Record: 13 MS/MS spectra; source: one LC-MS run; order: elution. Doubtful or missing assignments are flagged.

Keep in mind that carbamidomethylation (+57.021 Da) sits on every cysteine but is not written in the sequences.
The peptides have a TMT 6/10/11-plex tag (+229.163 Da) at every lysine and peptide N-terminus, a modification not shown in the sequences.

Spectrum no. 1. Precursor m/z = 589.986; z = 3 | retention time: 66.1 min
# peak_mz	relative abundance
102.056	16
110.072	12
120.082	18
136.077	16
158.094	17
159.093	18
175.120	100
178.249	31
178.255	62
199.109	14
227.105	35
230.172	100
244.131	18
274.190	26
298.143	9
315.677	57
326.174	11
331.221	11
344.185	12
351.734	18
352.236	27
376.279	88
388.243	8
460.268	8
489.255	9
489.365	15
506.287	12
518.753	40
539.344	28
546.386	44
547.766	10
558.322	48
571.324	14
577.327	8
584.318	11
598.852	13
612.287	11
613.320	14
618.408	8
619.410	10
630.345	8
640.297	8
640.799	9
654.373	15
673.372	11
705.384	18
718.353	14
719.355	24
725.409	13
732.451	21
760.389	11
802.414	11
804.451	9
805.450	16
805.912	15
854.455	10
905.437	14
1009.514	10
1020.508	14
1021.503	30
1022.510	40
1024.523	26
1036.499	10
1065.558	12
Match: REDFSGDGEGLK
Conf.: 0.90
Annotation:
* 230.172 = whole tag
* 376.279 = y1
* 315.677 = b3++
* 546.386 = y3
* 518.753 = b7++
* 732.451 = y5
* 120.082 = F immonium
* 102.056 = E immonium
* 489.365 = y2
* 613.320 = b3-NH3
* 760.389 = b4-NH3
* 1036.499 = b7
* 640.799 = b10++ isotope
* 640.297 = b10++
* 630.345 = b3
Looks chimeric with: FEAQVAER/2 at m/z 589.83, with y1 175.120, b2 506.287, b3 577.327, y6 673.372, b4 705.384, y7 802.414, b5 804.451

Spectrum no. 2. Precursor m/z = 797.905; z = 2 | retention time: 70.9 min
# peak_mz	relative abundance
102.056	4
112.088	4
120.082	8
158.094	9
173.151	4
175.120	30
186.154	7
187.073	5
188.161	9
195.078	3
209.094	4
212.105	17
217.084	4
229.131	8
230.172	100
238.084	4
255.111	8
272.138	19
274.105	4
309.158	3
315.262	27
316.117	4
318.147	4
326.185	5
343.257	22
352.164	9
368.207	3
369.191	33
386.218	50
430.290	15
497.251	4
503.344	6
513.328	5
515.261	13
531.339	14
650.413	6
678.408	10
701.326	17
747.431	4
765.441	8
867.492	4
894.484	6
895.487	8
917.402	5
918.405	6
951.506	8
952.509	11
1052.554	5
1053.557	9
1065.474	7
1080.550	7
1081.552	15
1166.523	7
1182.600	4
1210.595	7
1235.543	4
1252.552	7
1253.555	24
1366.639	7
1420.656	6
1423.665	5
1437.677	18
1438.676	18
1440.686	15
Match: ISTFSEGEEPNR
Conf.: 0.99
Annotation:
* 230.172 = whole tag
* 386.218 = y3
* 369.191 = y3-NH3
* 175.120 = y1
* 315.262 = a1
* 343.257 = b1
* 272.138 = y2-NH3
* 701.326 = y6
* 212.105 = internal PN
* 430.290 = b2
* 531.339 = b3
* 515.261 = y4
* 678.408 = b4
* 158.094 = y1-NH3
* 765.441 = b5
* 951.506 = b7
* 120.082 = F immonium
* 1080.550 = b8
* 1252.552 = y11
* 503.344 = a3
* 650.413 = a4
* 894.484 = b6
* 187.073 = internal EG
* 1052.554 = a8
* 513.328 = b3-H2O
* 917.402 = y8
* 102.056 = E immonium
* 497.251 = y4-H2O
* 112.088 = R-NH3 immonium
* 217.084 = internal SE
* 747.431 = b5-H2O
* 316.117 = internal EGE
* 274.105 = internal SEG
* 368.207 = y3-H2O

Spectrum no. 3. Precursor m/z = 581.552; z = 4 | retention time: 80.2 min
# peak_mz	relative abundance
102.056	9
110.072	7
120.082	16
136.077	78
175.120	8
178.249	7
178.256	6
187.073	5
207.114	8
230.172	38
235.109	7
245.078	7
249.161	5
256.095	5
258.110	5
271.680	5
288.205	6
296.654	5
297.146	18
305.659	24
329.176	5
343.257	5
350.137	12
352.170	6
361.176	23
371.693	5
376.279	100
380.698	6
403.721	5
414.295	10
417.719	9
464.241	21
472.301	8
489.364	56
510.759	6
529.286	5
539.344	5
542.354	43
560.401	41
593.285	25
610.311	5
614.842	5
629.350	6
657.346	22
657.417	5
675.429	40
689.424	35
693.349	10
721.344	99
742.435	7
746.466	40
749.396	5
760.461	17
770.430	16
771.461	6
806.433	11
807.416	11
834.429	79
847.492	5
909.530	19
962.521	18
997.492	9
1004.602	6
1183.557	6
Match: ELVDQETVSSPVGCGCK
Conf.: 0.60
Other possibilities: anything else (confidence 0.40)
Annotation:
* 376.279 = y1
* 230.172 = whole tag
* 102.056 = E immonium
* 472.301 = b2

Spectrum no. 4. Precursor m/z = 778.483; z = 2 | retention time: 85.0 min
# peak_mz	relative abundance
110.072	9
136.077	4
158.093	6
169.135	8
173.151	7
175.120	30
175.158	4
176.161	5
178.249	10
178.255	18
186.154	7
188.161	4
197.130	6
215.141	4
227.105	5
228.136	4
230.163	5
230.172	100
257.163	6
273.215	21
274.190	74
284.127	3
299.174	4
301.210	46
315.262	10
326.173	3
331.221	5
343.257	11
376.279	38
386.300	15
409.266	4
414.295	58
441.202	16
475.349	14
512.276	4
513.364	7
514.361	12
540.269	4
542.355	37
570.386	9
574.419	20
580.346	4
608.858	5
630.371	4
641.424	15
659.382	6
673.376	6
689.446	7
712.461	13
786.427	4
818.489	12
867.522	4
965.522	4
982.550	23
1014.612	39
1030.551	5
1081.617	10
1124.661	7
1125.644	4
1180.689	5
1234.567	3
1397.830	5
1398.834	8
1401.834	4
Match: AIQPVEDVVK
Conf.: 0.99
Annotation:
* 230.172 = whole tag
* 414.295 = b2
* 301.210 = b1
* 1014.612 = y7
* 376.279 = y1
* 542.355 = b3
* 982.550 = b7
* 273.215 = a1
* 574.419 = y3
* 441.202 = internal PVED
* 386.300 = a2
* 475.349 = y2
* 514.361 = a3
* 818.489 = y5
* 1081.617 = b8
* 169.135 = internal PV-CO
* 1124.661 = y8-H2O
* 689.446 = y4
* 197.130 = internal PV
* 1180.689 = b9
* 540.269 = internal PVEDV
* 1125.644 = y8-NH3
* 867.522 = b6
* 965.522 = b7-NH3
* 326.173 = internal PVE

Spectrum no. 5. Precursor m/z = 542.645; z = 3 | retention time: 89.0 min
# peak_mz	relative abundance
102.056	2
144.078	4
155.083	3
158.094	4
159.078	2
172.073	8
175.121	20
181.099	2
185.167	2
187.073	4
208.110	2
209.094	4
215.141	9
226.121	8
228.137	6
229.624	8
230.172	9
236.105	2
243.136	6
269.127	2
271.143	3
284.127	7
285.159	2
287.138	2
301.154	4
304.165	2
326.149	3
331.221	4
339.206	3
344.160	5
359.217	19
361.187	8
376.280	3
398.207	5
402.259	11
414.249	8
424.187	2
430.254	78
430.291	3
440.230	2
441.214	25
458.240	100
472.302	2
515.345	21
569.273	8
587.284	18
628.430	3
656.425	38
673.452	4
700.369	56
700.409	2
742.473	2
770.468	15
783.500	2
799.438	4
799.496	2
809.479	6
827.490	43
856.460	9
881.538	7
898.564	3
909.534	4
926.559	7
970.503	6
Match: EAIINGVLEPGER
Conf.: 0.99
Annotation:
* 458.240 = y4
* 430.254 = b2
* 700.369 = y6
* 827.490 = b6
* 656.425 = b4
* 441.214 = y4-NH3
* 515.345 = a3
* 175.121 = y1
* 359.217 = b1
* 587.284 = y5
* 770.468 = b5
* 402.259 = a2
* 230.172 = whole tag
* 856.460 = y8
* 215.141 = internal LE-CO
* 229.624 = y4++
* 361.187 = y3
* 172.073 = internal NG
* 569.273 = y5-H2O
* 284.127 = internal EPG
* 926.559 = b7
* 970.503 = y9
* 809.479 = b6-H2O
* 243.136 = internal LE
* 228.137 = internal IN
* 344.160 = y3-NH3
* 331.221 = a1
* 909.534 = b7-NH3
* 187.073 = internal GE
* 158.094 = y1-NH3
* 799.438 = y7
* 144.078 = internal NG-CO
* 271.143 = internal NGV
* 898.564 = a7
* 155.083 = internal PG
* 628.430 = a4
* 285.159 = internal ING
* 440.230 = y4-H2O
* 102.056 = E immonium
* 799.496 = a6
* 181.099 = y3++
* 287.138 = y2-NH3
* 304.165 = y2
* 159.078 = internal GE-CO
* 742.473 = a5

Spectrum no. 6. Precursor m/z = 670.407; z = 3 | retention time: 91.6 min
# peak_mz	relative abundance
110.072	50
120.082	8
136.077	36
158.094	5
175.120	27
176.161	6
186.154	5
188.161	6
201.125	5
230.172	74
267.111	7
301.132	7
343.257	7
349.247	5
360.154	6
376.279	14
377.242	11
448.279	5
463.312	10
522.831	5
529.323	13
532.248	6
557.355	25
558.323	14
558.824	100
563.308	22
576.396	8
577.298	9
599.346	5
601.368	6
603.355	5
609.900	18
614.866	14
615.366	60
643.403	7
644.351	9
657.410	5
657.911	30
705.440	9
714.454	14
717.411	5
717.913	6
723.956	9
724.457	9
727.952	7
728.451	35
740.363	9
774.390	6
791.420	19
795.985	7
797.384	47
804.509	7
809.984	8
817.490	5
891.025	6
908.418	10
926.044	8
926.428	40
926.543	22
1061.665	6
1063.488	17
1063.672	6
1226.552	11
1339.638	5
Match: FADLDGKVEISK
Conf.: 0.99
Annotation:
* 230.172 = whole tag
* 563.308 = b3
* 791.420 = b5
* 609.900 = y7++
* 376.279 = y1
* 377.242 = b1
* 463.312 = y2
* 724.457 = y9++ isotope
* 723.956 = y9++
* 705.440 = y4
* 120.082 = F immonium
* 576.396 = y3
* 804.509 = y5
* 717.913 = b9++ isotope
* 717.411 = b9++
* 448.279 = b2
* 349.247 = a1
* 603.355 = b7++

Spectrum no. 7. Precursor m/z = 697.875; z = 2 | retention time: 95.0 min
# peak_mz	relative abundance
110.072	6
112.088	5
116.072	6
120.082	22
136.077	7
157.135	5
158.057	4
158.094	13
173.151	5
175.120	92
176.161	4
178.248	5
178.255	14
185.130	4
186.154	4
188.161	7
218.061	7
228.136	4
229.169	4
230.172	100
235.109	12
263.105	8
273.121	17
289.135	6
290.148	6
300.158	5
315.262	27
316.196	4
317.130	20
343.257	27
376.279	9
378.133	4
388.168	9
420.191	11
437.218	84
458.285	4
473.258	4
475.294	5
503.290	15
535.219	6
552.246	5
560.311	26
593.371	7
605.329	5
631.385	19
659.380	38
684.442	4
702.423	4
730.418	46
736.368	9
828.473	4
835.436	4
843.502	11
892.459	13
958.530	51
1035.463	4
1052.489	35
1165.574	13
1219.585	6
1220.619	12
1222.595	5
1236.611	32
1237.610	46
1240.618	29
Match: ICGVALDFDR
Conf.: 0.99
Annotation:
* 230.172 = whole tag
* 175.120 = y1
* 437.218 = y3
* 958.530 = b7
* 730.418 = b5
* 659.380 = b4
* 1052.489 = y9
* 343.257 = b1
* 315.262 = a1
* 560.311 = b3
* 120.082 = F immonium
* 317.130 = internal CGV
* 631.385 = a4
* 273.121 = y2-NH3
* 503.290 = b2
* 892.459 = y8
* 158.094 = y1-NH3
* 1220.619 = b9
* 235.109 = internal DF-CO
* 420.191 = y3-NH3
* 843.502 = b6
* 388.168 = internal CGVA
* 736.368 = y6
* 263.105 = internal DF
* 218.061 = internal CG
* 535.219 = y4-NH3
* 290.148 = y2
* 475.294 = a2
* 300.158 = internal ALD
* 157.135 = internal AL-CO
* 552.246 = y4
* 112.088 = R-NH3 immonium
* 702.423 = a5
* 835.436 = y7
* 185.130 = internal AL
* 1035.463 = y9-NH3
* 378.133 = internal DFD
* 228.136 = internal GVA

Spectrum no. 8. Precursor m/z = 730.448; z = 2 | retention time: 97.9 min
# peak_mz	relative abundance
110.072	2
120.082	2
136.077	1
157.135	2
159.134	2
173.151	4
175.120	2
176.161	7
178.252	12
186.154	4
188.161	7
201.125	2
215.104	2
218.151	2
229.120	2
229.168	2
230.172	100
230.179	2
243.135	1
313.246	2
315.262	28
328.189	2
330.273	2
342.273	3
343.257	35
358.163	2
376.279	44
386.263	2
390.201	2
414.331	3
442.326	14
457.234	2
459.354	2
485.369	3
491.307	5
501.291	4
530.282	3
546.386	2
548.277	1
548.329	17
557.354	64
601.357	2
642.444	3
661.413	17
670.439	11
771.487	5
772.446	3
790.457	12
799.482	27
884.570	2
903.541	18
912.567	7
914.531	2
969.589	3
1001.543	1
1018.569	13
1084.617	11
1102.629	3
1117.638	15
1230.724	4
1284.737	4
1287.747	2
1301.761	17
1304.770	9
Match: IVDIELGDK
Conf.: 0.99
Annotation:
* 230.172 = whole tag
* 557.354 = b3
* 376.279 = y1
* 343.257 = b1
* 315.262 = a1
* 799.482 = b5
* 903.541 = y6
* 548.329 = y3
* 661.413 = y4
* 1117.638 = y8
* 442.326 = b2
* 1018.569 = y7
* 790.457 = y5
* 1084.617 = b8
* 670.439 = b4
* 912.567 = b6
* 771.487 = a5
* 491.307 = y2
* 414.331 = a2
* 969.589 = b7
* 642.444 = a4
* 772.446 = y5-H2O
* 328.189 = internal VDI
* 358.163 = internal DIE
* 884.570 = a6
* 457.234 = internal VDIE
* 229.120 = internal DI
* 201.125 = internal DI-CO
* 215.104 = internal VD
* 1001.543 = y7-NH3
* 243.135 = internal IE

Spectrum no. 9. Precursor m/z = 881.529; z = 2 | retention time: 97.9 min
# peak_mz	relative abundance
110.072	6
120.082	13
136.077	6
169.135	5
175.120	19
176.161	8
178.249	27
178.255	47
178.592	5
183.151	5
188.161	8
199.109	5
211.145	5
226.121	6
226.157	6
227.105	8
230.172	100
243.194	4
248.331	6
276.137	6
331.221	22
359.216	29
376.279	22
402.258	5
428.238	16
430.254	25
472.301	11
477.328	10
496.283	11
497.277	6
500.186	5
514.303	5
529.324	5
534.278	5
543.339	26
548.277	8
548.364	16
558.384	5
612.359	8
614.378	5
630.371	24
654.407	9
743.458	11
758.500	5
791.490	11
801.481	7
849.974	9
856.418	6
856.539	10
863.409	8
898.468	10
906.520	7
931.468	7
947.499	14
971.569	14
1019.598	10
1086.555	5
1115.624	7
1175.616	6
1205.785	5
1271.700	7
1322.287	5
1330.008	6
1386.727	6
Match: EALSLIDSGVATK
Conf.: 0.99
Annotation:
* 230.172 = whole tag
* 359.216 = b1
* 543.339 = b3
* 430.254 = b2
* 630.371 = b4
* 376.279 = y1
* 331.221 = a1
* 548.364 = y3
* 971.569 = b7
* 743.458 = b5
* 791.490 = y6
* 477.328 = y2
* 856.539 = b6
* 1019.598 = y8
* 612.359 = b4-H2O
* 906.520 = y7
* 1115.624 = b9
* 402.258 = a2

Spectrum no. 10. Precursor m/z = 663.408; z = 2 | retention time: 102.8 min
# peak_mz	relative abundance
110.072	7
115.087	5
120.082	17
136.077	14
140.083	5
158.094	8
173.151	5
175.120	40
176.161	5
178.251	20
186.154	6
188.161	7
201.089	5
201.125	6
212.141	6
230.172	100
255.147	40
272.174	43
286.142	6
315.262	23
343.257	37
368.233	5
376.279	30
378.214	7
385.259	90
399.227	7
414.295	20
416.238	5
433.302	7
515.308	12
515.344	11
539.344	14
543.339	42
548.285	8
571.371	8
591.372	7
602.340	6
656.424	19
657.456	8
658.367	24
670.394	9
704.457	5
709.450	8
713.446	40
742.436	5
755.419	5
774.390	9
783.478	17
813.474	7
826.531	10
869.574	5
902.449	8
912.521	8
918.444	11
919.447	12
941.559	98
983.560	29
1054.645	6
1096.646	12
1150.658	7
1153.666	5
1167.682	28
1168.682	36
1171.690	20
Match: LAELGIDIPR
Conf.: 0.99
Annotation:
* 230.172 = whole tag
* 941.559 = b7
* 385.259 = y3
* 272.174 = y2
* 543.339 = b3
* 255.147 = y2-NH3
* 713.446 = b5
* 175.120 = y1
* 343.257 = b1
* 983.560 = y9
* 315.262 = a1
* 414.295 = b2
* 656.424 = b4
* 783.478 = y7
* 515.344 = a3
* 826.531 = b6
* 670.394 = y6
* 912.521 = y8
* 158.094 = y1-NH3
* 399.227 = internal LGID
* 286.142 = internal GID
* 1054.645 = b8
* 368.233 = y3-NH3
* 201.089 = internal AE

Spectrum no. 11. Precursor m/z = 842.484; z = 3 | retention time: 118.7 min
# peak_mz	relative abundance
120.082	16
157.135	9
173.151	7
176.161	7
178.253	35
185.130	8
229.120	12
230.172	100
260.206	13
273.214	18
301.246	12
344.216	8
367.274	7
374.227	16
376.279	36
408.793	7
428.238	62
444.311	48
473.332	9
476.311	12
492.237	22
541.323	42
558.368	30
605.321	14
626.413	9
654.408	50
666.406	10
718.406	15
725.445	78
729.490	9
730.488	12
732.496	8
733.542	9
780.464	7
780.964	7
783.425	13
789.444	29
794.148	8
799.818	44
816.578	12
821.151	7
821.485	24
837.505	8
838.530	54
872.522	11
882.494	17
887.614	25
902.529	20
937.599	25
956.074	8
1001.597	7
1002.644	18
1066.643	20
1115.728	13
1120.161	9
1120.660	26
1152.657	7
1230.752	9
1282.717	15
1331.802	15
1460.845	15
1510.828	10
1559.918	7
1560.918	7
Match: M(ox)DLLALVETDLDAM(ox)KK
Conf.: 0.99
Annotation:
* 230.172 = whole tag
* 725.445 = b5-CH4SO
* 428.238 = b2-CH4SO
* 838.530 = b6-CH4SO
* 654.408 = b4-CH4SO
* 444.311 = y4-CH4SO++
* 541.323 = b3-CH4SO
* 376.279 = y1
* 789.444 = b5
* 937.599 = b7-CH4SO
* 887.614 = y4-CH4SO
* 492.237 = b2
* 1066.643 = y5
* 902.529 = b6
* 1002.644 = y5-CH4SO
* 1331.802 = y8-CH4SO
* 718.406 = b4
* 1282.717 = b10-CH4SO
* 1460.845 = y9-CH4SO
* 605.321 = b3
* 1115.728 = y6-CH4SO
* 816.578 = y3-CH4SO
* 476.311 = y4++
* 1510.828 = b12-CH4SO
* 1230.752 = y7-CH4SO
* 733.542 = y2
* 1560.918 = y10-CH4SO isotope
* 1001.597 = b7
* 367.274 = y2++
* 821.151 = prec-CH4SO+++
* 1559.918 = y10-CH4SO

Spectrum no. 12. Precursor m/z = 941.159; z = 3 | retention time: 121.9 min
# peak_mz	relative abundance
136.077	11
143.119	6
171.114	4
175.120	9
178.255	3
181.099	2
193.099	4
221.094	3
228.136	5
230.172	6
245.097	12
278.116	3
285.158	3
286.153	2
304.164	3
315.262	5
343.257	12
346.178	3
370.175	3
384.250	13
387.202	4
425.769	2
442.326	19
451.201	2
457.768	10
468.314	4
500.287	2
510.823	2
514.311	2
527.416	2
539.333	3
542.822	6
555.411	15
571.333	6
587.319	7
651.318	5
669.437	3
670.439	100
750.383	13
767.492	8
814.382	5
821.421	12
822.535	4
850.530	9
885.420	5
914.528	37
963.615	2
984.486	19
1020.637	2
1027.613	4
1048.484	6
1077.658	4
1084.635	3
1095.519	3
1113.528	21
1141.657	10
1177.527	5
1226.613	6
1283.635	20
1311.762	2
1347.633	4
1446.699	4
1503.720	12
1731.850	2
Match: IVIDPM(ox)IGGLGYGIEYAYSIM(ox)ER
Conf.: 0.99
Annotation:
* 670.439 = b4
* 914.528 = b6
* 1113.528 = y9-CH4SO
* 1283.635 = y11-CH4SO
* 984.486 = y8-CH4SO
* 442.326 = b2
* 555.411 = b3
* 750.383 = y6-CH4SO
* 1503.720 = y13-CH4SO
* 343.257 = b1
* 245.097 = internal PM(ox)
* 821.421 = y7-CH4SO
* 136.077 = Y immonium
* 1141.657 = b9
* 850.530 = b6-CH4SO
* 175.120 = y1
* 767.492 = b5
* 587.319 = y5-CH4SO
* 230.172 = whole tag
* 1048.484 = y8
* 1226.613 = y10-CH4SO
* 143.119 = internal IG-CO
* 651.318 = y5
* 814.382 = y6
* 228.136 = internal IGG
* 1177.527 = y9
* 885.420 = y7
* 315.262 = a1
* 1077.658 = b9-CH4SO
* 1027.613 = b7
* 1446.699 = y12-CH4SO
* 171.114 = internal IG
* 193.099 = internal GY-CO
* 387.202 = y3-CH4SO
* 1347.633 = y11
* 304.164 = y2
* 1084.635 = b8
* 278.116 = internal GYG
* 221.094 = internal GY
* 285.158 = internal GGLG
* 451.201 = y3
* 1020.637 = b8-CH4SO
* 963.615 = b7-CH4SO
* 500.287 = y4-CH4SO
* 286.153 = y2-H2O
* 527.416 = a3
* 1311.762 = b11

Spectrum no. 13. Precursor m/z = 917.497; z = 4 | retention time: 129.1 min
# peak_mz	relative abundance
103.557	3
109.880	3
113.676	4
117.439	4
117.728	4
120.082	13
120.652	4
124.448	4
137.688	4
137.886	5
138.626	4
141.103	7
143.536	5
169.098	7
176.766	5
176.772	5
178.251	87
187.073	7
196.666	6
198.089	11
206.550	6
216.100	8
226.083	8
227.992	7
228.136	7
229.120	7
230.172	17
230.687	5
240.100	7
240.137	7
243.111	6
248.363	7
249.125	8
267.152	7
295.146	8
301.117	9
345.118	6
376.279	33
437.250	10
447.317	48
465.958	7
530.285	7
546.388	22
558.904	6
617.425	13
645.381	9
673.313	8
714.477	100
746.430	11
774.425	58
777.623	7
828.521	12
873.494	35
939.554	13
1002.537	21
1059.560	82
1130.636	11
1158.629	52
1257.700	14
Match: LSNTEVEGVVQSLTNEGISTFFEQNPAVAK
Conf.: 0.90
Annotation:
* 714.477 = y5
* 1059.560 = b8
* 774.425 = b5
* 1158.629 = b9
* 447.317 = y2
* 873.494 = b6
* 376.279 = y1
* 546.388 = y3
* 1002.537 = b7
* 230.172 = whole tag
* 1257.700 = b10
* 120.082 = F immonium
* 617.425 = y4
* 939.554 = y7-NH3
* 828.521 = y6
* 746.430 = a5
* 1130.636 = a9
* 198.089 = internal NT-H2O
* 645.381 = b4
* 301.117 = internal NEG
* 216.100 = internal NT
* 249.125 = internal TF
* 295.146 = internal FF
* 229.120 = internal EV
* 267.152 = internal FF-CO
* 228.136 = internal VQ
* 169.098 = internal PA
* 187.073 = internal EG
* 141.103 = internal PA-CO
* 243.111 = internal QN

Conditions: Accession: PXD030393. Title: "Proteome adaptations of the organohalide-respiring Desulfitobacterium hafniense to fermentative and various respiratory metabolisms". The sample originates from Desulfitobacterium hafniense DCB-2. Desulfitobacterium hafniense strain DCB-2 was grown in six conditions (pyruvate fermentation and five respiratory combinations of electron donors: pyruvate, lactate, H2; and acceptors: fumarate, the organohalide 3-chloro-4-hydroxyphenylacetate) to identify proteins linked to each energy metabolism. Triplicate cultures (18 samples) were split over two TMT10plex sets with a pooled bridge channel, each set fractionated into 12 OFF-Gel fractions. Conditions of this sample: strain: DCB-2; material: cells; extract: OFF-Gel peptide fraction; fraction: 01. Digested with trypsin. Fragmentation by HCD; spectra measured on Orbitrap Fusion Lumos.